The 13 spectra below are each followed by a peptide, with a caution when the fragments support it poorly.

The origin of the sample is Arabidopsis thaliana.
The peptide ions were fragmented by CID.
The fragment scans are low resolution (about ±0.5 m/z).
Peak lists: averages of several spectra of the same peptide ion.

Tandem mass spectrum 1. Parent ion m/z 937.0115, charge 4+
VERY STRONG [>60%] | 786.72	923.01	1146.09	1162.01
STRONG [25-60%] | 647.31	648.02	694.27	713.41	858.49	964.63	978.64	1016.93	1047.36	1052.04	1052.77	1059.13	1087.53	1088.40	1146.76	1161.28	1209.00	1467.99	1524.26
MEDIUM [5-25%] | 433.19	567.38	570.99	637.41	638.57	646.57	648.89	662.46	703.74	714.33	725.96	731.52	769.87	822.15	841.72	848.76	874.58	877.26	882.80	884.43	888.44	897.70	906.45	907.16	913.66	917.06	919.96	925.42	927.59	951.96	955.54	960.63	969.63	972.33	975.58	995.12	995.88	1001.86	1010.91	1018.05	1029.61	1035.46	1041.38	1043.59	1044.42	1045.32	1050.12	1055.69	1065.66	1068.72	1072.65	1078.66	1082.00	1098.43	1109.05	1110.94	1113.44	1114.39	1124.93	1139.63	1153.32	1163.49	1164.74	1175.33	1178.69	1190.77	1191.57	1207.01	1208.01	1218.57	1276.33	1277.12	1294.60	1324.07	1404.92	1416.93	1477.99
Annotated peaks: y15++ = 995.12 | y16++ +N = 1052.04 | y17++ +A = 1087.53 | y18++ +F = 1161.28 | b2 +[iTRAQ8plex]-AG = 433.19 | b6 = 858.49 | b7 +P = 955.54 | b8 +I = 1068.72 | b9 +A = 1139.63 | b16++ = 923.01
Proposed peptide: [iTRAQ8plex]-AGLALQPIATALFANSPFTEGK[iTRAQ8plex]PN[Deamidated]GFLSM[Oxidation]R, more likely than not; [iTRAQ8plex]-AGLALQPIATALFAN[Deamidated]SPFTEGK[iTRAQ8plex]PNGFLSM[Oxidation]R, less likely

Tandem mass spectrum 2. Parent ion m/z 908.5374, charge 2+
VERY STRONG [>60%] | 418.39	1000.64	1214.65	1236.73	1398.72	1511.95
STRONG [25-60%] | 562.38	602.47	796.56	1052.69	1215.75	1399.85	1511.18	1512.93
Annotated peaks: y4 = 796.56 | y6 +GF = 1000.64 | y8 +TL = 1214.65 | y10 +LA = 1398.72 | b1 +[iTRAQ8plex]-I = 418.39 | b3 +LA = 602.47 | b9 = 1236.73 | y2-H2O = 562.38 | y8 M+1 = 1215.75 | y10 M+1 = 1399.85
Proposed peptide: [iTRAQ8plex]-ILATLGFTDEK[iTRAQ8plex], almost certain

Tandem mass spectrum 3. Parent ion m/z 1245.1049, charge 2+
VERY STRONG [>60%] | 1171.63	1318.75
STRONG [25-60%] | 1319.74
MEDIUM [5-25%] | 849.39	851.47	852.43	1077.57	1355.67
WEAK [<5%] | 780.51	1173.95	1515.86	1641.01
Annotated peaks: y10 = 1171.63 | y12 +LA = 1355.67 | y14 +WV = 1641.01 | b5 = 849.39 | b9 = 1318.75 | b9 M+1 = 1319.74
Proposed peptide: [iTRAQ8plex]-NEDGEWVLAPVEEEPVPEF, about even

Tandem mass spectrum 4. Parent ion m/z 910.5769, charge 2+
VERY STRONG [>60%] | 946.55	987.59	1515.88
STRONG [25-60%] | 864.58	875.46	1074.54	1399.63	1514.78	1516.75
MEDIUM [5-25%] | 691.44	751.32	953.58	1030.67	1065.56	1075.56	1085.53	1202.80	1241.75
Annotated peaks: y6 = 946.55 | b7 = 987.59 | b8 +S = 1074.54 | b8 M+1 = 1075.56
Proposed peptide: [iTRAQ8plex]-NSLALALSPVVK[iTRAQ8plex], highly likely

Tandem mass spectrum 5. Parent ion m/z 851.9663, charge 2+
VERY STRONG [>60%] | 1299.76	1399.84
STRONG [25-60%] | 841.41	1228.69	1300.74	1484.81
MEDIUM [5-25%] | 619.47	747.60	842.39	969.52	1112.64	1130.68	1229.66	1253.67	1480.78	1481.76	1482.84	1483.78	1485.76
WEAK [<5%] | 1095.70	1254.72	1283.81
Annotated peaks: y6 = 969.52 | y8 +VC[Carbamidomethyl] = 1228.69 | y9 +A = 1299.76 | y7-NH3 = 1112.64 | a8 = 1095.70 | y8 M+1 = 1229.66 | y9 M+1 = 1300.74
Proposed peptide: [iTRAQ8plex]-VAVC[Carbamidomethyl]STSNEK[iTRAQ8plex], highly likely

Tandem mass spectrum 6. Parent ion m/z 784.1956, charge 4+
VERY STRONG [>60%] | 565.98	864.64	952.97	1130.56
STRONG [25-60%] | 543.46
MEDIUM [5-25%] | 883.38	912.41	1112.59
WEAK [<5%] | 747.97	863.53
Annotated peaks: y5 = 543.46 | y10 = 1130.56 | y10++ = 565.98 | b12++ = 952.97 | y10-H2O = 1112.59
Proposed peptide: [iTRAQ8plex]-K[iTRAQ8plex]LLDELGIVAEDVPVDEFTPLGR, about even

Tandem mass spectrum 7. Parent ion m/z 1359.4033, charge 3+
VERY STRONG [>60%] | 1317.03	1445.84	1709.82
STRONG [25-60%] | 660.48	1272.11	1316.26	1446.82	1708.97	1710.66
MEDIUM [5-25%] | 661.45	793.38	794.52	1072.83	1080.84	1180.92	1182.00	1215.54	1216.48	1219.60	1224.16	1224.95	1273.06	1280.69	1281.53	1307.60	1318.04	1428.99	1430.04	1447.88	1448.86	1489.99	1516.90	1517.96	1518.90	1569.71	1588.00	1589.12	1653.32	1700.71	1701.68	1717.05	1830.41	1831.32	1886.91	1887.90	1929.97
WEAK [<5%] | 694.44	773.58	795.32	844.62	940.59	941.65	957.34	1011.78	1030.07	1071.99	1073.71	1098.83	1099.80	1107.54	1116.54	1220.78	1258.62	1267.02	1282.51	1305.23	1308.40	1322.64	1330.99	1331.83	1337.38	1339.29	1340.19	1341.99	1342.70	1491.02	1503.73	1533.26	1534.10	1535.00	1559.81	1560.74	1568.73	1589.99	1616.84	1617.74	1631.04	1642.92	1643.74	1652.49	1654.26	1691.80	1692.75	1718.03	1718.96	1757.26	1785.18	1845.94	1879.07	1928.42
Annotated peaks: y6 = 660.48 | y7 +I = 773.58 | y8 +A = 844.62 | y11 +FNN = 1219.60 | y13 +PE = 1445.84 | y14 +A = 1516.90 | y16 +SL = 1717.05 | y17 +E = 1845.94 | y25++ = 1489.99 | b3 +[iTRAQ8plex]-LFE = 694.44 | b6 +VFA = 1011.78 | b7 +S = 1098.83 | b9 +GK[iTRAQ8plex] = 1588.00 | b9++ = 794.52 | b16++ = 1180.92 | b19++ +SLA = 1316.26 | b25++ = 1652.49 | b26++ +I = 1708.97 | b17-H2O++ = 1215.54 | b18-H2O++ = 1272.11 | y6 M+1 = 661.45 | y11 M+1 = 1220.78 | y13 M+1 = 1446.82 | y14 M+1 = 1517.96 | b9 M+1 = 1589.12 | y16 M+1 = 1718.03
Proposed peptide: [iTRAQ8plex]-LFEVFASGK[iTRAQ8plex]PVQFTAESLAPEFNNAIPSSLTR, almost certain

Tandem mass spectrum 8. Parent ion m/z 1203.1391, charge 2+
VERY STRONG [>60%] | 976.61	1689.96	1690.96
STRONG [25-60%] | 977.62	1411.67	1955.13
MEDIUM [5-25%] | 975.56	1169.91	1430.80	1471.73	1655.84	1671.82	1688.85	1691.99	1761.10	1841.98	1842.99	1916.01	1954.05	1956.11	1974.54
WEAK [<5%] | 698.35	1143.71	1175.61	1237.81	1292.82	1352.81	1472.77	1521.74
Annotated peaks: y5 = 976.61 | y12 = 1689.96 | y13 +A = 1761.10 | b14 = 1655.84 | b15 +W = 1841.98 | b16 +L = 1955.13 | y12-H2O = 1671.82 | y16-H2O = 1954.05 | b5-H2O = 698.35 | b12-H2O = 1411.67 | y5 M+1 = 977.62 | y12 M+1 = 1690.96 | b15 M+1 = 1842.99 | b16 M+1 = 1956.11
Proposed peptide: [iTRAQ8plex]-EGPGAPGGQSWTPEWLK[iTRAQ8plex], highly likely

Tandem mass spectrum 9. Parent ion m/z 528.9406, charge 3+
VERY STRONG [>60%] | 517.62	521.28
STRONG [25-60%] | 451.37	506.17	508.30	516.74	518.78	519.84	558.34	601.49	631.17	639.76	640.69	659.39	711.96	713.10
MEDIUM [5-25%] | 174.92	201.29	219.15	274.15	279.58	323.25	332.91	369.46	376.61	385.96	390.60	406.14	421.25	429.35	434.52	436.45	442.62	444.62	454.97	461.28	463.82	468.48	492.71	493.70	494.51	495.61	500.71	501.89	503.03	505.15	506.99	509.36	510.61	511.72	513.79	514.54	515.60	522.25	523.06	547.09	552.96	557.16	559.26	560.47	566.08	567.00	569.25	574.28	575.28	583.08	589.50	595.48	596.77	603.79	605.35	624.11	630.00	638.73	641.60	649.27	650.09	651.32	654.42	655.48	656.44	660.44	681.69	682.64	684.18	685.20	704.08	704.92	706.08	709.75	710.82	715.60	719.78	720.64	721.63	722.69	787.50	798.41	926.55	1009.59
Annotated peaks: y2 +VR = 274.15 | y3 +F = 421.25 | y4 +H = 558.34 | y4++ = 279.58 | y5 +T = 659.39 | y6 +Q = 787.50 | y7++ +N = 451.37 | b1 +[iTRAQ8plex]-T = 406.14 | b2 +D = 521.28 | b4 +YN = 798.41 | b5 +Q = 926.55 | b5++ = 463.82 | b7++ +TH = 583.08 | b9++ +FV = 706.08 | b6-H2O = 1009.59 | b8++ or a3 = 656.44 | b2 M+1 = 522.25 | y4 M+1 = 559.26 | y5 M+1 = 660.44
Proposed peptide: [iTRAQ8plex]-TDYNQTHFVR, almost certain

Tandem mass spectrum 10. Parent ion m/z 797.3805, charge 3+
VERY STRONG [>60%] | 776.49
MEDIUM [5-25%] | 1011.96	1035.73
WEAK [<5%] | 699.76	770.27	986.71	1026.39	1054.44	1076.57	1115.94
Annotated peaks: b14++ = 986.71
Proposed peptide: [iTRAQ8plex]-QYETM[Oxidation]AVLRPDMSEDER, less likely; [iTRAQ8plex]-QYETMAVLRPDM[Oxidation]SEDER, less likely

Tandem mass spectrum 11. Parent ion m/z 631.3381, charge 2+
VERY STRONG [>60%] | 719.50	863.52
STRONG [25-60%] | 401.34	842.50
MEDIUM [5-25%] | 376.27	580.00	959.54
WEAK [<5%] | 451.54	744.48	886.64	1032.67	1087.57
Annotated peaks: y7 = 842.50 | b6 = 959.54 | b7 +Q = 1087.57
Proposed peptide: [iTRAQ8plex]-DVVEDPQR, highly likely

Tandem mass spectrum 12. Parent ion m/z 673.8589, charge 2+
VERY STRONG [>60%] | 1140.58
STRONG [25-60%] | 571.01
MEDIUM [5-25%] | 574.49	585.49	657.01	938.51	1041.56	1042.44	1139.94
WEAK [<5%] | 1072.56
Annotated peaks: b8 = 1140.58 | y9-NH3 = 938.51
Proposed peptide: [iTRAQ8plex]-SYLGSNTLTS, about even

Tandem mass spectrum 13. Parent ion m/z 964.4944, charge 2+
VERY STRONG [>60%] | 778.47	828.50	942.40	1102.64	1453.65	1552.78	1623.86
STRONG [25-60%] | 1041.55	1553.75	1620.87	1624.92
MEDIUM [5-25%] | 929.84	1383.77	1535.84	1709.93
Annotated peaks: y7 = 942.40 | y8 +V = 1041.55 | y12 = 1453.65 | y13 +V = 1552.78 | y13-NH3 = 1535.84 | y13 M+1 = 1553.75
Proposed peptide: [iTRAQ8plex]-AVANQVVDNYYRPD, highly likely